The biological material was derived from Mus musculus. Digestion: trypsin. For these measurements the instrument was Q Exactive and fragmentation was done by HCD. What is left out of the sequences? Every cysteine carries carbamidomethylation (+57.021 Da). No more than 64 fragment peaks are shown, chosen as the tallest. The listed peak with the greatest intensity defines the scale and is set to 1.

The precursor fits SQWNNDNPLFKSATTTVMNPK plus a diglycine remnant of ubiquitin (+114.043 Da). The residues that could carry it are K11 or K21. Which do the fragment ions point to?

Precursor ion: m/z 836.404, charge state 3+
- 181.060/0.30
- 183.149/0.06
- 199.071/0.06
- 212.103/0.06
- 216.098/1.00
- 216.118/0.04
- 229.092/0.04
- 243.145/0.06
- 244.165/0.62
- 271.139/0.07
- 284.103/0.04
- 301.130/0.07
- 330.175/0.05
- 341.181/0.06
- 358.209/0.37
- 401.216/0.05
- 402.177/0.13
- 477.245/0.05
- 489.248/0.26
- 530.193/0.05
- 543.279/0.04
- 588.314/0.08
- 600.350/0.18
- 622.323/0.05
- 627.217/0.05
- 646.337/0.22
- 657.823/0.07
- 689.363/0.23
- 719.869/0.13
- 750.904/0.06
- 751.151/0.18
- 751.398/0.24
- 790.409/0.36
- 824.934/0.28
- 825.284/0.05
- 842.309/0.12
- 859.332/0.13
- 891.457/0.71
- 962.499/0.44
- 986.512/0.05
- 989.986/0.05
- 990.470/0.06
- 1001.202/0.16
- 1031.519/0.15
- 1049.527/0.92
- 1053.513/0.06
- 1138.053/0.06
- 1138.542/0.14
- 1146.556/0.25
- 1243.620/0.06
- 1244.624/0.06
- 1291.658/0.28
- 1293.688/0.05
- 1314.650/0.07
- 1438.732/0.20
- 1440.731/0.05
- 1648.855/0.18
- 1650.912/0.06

Compatible with y(2) at 244.165, y(8) at 891.457 and y(10) at 1049.527: K11. Not compatible: K21. The modification sits at K11, so the peptide is SQWNNDNPLFK[+114.0429]SATTTVMNPK.

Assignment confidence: 99%
Peak labels: [(216.098, "b(2)"), (1049.527, "y(10)"), (891.457, "y(8)"), (244.165, "y(2)"), (962.499, "y(9)"), (358.209, "y(3)"), (790.409, "y(7)"), (824.934, "y(14)²⁺"), (1291.658, "y(11)"), (489.248, "y(4)"), (1146.556, "y(19)²⁺"), (689.363, "y(6)"), (646.337, "y(11)²⁺"), (1438.732, "y(12)"), (1648.855, "y(14)"), (600.350, "int. PLFK[+114.0429]"), (1031.519, "y(10)-H2O"), (859.332, "b(7)"), (402.177, "b(3)"), (719.869, "y(12)²⁺"), (842.309, "b(7)-NH3"), (588.314, "y(5)"), (301.130, "int. WN"), (1053.513, "y(18)²⁺"), (199.071, "b(2)-NH3"), (1138.053, "y(19)-NH3²⁺"), (341.181, "y(3)-NH3"), (212.103, "int. NP"), (330.175, "int. K[+114.0429]S"), (477.245, "int. FK[+114.0429]S"), (401.216, "int. K[+114.0429]SA"), (229.092, "int. NN")]